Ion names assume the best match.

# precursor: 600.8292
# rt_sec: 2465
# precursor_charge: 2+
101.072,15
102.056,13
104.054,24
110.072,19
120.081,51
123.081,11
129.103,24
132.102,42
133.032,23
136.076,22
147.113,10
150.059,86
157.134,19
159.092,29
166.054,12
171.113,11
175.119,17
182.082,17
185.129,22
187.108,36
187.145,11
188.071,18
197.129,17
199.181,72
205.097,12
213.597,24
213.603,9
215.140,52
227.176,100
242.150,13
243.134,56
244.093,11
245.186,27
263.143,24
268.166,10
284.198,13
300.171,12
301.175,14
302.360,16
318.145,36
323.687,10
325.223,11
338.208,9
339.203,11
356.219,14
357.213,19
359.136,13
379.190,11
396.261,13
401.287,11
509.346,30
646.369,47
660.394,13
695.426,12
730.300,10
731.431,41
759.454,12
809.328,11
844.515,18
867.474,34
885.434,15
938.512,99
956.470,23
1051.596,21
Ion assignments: {"b(9)": 938.512, "y(1)": 150.059, "b(8)": 867.474, "b(5)": 509.346, "Imm-W": 159.092, "y(2)": 263.143, "Imm-M": 104.054, "b(10)": 1051.596, "int(VAI)": 284.198, "b(4)": 396.261, "int(WGD)": 359.136, "b(6)": 695.426, "int(GDA)": 244.093, "b(3)": 325.223, "int(PVA)": 268.166}
Assignment: KPVAIWGDALM
Assignment confidence: 0.99
Runners-up: none
Formula: C56H89N13O14S
Calculated mass: 1199.6373 Da
Mass error: +5.5 ppm
Intensity explained: 28%
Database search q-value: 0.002
Protein: Cell division protein FtsQ (ftsQ, A0A2S6EV54)
Position in protein: 109-119
Stretches of unproven order: K1-V3, G7-D8

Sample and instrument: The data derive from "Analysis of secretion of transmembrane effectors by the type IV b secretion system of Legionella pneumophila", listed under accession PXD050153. Sample source (organism): Legionella pneumophila. Enzymatic digestion was performed using trypsin. The peptide ions were fragmented by HCD; the mass spectrometer was Q Exactive.